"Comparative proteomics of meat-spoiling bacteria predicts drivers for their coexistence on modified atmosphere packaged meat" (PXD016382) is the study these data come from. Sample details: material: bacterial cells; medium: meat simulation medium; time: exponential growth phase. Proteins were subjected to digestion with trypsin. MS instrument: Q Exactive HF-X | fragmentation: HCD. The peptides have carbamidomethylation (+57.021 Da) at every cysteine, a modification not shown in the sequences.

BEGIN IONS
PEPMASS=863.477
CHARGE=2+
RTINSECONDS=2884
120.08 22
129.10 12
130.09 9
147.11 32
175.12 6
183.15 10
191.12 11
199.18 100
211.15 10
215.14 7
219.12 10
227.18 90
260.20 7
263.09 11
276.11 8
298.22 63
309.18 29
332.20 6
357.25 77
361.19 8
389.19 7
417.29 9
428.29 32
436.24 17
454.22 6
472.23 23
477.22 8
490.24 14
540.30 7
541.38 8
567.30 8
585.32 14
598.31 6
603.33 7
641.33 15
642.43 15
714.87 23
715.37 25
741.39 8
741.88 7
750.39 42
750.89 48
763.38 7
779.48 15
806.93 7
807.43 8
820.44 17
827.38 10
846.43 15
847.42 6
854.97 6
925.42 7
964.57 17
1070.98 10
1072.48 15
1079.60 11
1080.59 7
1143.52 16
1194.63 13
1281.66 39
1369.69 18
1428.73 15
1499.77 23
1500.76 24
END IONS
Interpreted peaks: 147.11 y1, 260.20 y2, 357.25 y3, 428.29 y4, 541.38 y5, 642.43 y6, 779.48 y7, 964.57 y9, 1079.60 y10, 540.30 y10^2, 1194.63 y11, 1281.66 y12, 641.33 y12^2, 1428.73 y13, 714.87 y13^2, 1499.77 y14, 750.39 y14^2, 806.93 y15^2, 227.18 b2, 298.22 b3, 1369.69 b13, 129.10 y1-18, 130.09 y1-17, 741.39 y14-18^2, 741.88 y14-17^2, 199.18 a2, 854.97 precursor-17^2, 183.15 internal-PI-28, 191.12 internal-AF-28, 211.15 internal-PI, 215.14 internal-TL, 219.12 internal-AF, 332.20 internal-IAF, 120.08 immonium F, 715.37 y13^2 M+1, 750.89 y14^2 M+1, 807.43 y15^2 M+1, 1500.76 y14 M+1
Sequence: LIAFSDDGQHTLAPIK
Conf.: very high
Mods: none | Explained intensity: 75% | Cleavages seen: 14 of 15 | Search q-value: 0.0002 | Protein match: Cof-type HAD-IIB family hydrolase (RAK27_02875, A0AAW9JQ36) | Position in protein: 171-186 | Species: Carnobacterium maltaromaticum | Order not shown by the fragments: G8-Q9